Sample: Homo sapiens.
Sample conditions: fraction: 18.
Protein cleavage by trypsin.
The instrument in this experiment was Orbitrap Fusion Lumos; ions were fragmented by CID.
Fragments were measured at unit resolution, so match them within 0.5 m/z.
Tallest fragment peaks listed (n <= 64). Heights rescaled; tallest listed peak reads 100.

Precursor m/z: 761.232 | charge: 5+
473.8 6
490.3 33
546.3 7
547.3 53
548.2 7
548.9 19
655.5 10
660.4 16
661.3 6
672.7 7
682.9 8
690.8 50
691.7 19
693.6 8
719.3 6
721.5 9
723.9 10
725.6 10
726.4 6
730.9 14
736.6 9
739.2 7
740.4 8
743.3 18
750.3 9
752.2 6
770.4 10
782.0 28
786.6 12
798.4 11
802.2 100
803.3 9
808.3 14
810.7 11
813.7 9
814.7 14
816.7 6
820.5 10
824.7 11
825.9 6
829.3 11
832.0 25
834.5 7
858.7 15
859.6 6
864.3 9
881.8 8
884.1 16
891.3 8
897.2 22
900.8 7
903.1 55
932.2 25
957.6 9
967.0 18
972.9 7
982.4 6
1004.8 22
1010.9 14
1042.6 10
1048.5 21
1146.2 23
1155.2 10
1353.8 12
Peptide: [TMT6plex]-LLESK[TMT6plex]EELDSLM[Oxidation]TDETIANVPILILGNK[TMT6plex]
Match confidence: very likely
Other possibilities: none found
Calculated monoisotopic mass: 3801.1305 Da; Matched intensity: 38%; Source protein: Small COPII coat GTPase SAR1B (SAR1B, Q9Y6B6); Residues: 108-135; Taxon: Homo sapiens; Residues whose order the peaks leave open: L1-S10, T13-T16, A18-V20, P21-I24, N27-K28
Explained peaks:
m/z 490.3: y2
m/z 547.3: y3
m/z 660.4: y4
m/z 548.9: y8++
m/z 690.8: y11++
m/z 802.2: b10++
m/z 858.7: b11++
m/z 932.2: b12++
m/z 1155.2: b16++
m/z 1353.8: b20++
m/z 1146.2: b16-H2O++
m/z 548.2: y3 isotope
m/z 661.3: y4 isotope